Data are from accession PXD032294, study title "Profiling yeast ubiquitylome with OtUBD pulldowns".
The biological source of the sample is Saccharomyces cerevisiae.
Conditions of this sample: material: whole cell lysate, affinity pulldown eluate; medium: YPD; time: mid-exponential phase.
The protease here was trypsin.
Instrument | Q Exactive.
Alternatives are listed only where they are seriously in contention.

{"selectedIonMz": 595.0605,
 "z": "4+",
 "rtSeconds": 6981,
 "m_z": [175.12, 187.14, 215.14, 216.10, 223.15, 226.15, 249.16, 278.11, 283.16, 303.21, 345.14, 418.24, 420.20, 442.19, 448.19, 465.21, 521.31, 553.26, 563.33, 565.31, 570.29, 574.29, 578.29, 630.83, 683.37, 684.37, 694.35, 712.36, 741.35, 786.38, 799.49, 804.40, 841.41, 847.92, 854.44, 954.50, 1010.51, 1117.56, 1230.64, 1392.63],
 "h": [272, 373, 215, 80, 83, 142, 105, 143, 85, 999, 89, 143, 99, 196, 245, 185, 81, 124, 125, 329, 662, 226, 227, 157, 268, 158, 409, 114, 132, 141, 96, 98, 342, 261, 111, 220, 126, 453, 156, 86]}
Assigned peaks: 175.12: y1 | 303.21: y2 | 418.24: y3 | 565.31: y4 | 283.16: y4^2+ | 694.35: y5 | 841.41: y6 | 954.50: y7 | 1117.56: y8 | 1230.64: y9 | 684.37: y10^2+ | 847.92: y13^2+ | 226.15: b2 | 570.29: b5 | 683.37: b6 | 1010.51: b9 | 574.29: b10^2+ | 630.83: b11^2+ | 712.36: b12^2+ | 553.26: b5-NH3 | 216.10: internal TN | 345.14: internal TNE | 442.19: internal PTNE | 465.21: internal PTEH | 578.29: internal PTEHI | 741.35: internal PTEHIY
Peptide: KPTNEIPTEHIYLFEFDKR
Posterior probability: 0.99
PTMs: none | Formula: C110H165N27O32 | Theoretical neutral mass: 2376.2114 Da | Share of listed intensity explained: 77% | Backbone bonds with an ion: 13 of 18 | Measured neutral mass: 2376.213 Da | Residues the ladder does not order: K1-P2, T3-E5, P7-E9